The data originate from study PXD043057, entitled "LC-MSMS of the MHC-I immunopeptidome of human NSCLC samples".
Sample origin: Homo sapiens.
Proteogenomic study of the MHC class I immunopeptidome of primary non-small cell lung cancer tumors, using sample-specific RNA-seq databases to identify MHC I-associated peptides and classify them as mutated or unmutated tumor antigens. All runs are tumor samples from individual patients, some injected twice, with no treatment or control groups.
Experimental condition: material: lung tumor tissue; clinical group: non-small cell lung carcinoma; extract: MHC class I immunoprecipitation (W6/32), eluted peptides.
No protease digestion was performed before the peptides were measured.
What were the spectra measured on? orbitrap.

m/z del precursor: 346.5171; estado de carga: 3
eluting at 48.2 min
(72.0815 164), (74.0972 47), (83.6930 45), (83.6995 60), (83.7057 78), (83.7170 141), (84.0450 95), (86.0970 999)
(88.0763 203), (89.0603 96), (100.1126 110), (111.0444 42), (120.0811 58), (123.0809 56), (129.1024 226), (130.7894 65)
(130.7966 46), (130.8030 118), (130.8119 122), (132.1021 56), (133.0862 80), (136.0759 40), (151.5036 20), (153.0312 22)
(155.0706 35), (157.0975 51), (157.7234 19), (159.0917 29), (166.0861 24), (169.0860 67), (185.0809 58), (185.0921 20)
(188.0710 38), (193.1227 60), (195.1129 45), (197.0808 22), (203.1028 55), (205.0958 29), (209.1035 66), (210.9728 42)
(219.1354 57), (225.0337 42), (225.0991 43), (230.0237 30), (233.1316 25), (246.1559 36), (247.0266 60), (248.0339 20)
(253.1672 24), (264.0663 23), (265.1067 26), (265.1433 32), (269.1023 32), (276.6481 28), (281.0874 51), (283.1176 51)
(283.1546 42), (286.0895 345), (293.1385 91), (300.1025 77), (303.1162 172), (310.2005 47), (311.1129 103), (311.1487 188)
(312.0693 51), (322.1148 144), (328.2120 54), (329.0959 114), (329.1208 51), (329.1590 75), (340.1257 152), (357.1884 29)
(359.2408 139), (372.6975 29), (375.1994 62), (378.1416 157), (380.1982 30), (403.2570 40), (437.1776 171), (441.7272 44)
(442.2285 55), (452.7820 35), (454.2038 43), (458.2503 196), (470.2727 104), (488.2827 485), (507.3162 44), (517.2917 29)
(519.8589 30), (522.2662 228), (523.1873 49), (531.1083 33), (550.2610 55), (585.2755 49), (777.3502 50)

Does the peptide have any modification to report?
No, nothing to report.

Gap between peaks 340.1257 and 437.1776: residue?
Observed difference: 97.0519. Matching residue: proline (P). Residue mass: 97.0528.

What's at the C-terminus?
That is leucine or isoleucine (L/I).

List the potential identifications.
SHDPIEARL (near certain)

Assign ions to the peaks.
84.05 = imm(E-H2O) | 86.10 = imm(L/I) | 132.10 = y_1 | 225.10 = b_2 | 322.11 = b_3-H2O | 340.13 = b_3 | 357.19 = internal-EAR | 359.24 = y_3 | 437.18 = b_4 | 470.27 = y_4-H2O | 488.28 = y_4 | 522.27 = a_5 | 550.26 = b_5

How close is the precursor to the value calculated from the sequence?
The theoretical m/z is 346.5173, which gives an error of -0.7 ppm.

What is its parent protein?
Ankyrin-2 (ANK2, Q01484), residues 1336 to 1344.

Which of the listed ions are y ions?
y1, y3 and y4.

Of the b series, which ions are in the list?
b2, b3, b4 and b5.